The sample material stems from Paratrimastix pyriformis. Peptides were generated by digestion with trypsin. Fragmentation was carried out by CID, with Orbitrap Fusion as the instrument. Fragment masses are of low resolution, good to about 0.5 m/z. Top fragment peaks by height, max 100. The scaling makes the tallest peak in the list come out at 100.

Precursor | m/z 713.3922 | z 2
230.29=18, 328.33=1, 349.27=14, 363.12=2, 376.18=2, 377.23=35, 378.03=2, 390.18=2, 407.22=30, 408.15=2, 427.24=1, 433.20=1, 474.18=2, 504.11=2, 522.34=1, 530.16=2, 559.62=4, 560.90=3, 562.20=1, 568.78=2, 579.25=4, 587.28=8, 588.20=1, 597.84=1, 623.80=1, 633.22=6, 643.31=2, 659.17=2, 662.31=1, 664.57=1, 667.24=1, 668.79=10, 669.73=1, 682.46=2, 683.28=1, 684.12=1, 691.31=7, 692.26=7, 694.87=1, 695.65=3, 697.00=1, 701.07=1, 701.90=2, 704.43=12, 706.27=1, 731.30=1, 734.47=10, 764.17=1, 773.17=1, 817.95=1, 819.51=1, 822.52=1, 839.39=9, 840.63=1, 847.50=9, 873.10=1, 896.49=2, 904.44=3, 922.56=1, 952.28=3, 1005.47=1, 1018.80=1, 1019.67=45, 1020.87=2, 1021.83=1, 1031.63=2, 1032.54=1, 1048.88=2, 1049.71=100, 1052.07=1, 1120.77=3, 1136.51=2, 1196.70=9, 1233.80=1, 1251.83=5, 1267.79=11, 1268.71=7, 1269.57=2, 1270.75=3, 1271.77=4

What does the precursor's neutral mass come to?
Taking the proton mass 1.00728 off the m/z and then multiplying by 2 gives 1424.770 Da.

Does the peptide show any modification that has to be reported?
Yes. Modification(s): a TMT 6/10/11-plex tag on the N-terminus.

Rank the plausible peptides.
[+229.1629]-FPIFLGDTMR
How sure: 99%

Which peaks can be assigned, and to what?
349.27 -> a(1), 377.23 -> b(1), 407.22 -> y(3), 408.15 -> y(3)+i, 579.25 -> y(5), 587.28 -> b(3), 588.20 -> b(3)+i, 692.26 -> y(6), 704.43 -> precursor-H2O^2, 734.47 -> b(4), 839.39 -> y(7), 847.50 -> b(5), 904.44 -> b(6), 1019.67 -> b(7), 1020.87 -> b(7)+i, 1049.71 -> y(9), 1120.77 -> b(8), 1251.83 -> b(9)

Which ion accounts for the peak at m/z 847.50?
You are looking at b(5) at m/z 847.50, which corresponds to the first 5 residues (FPIFL), charge 1+.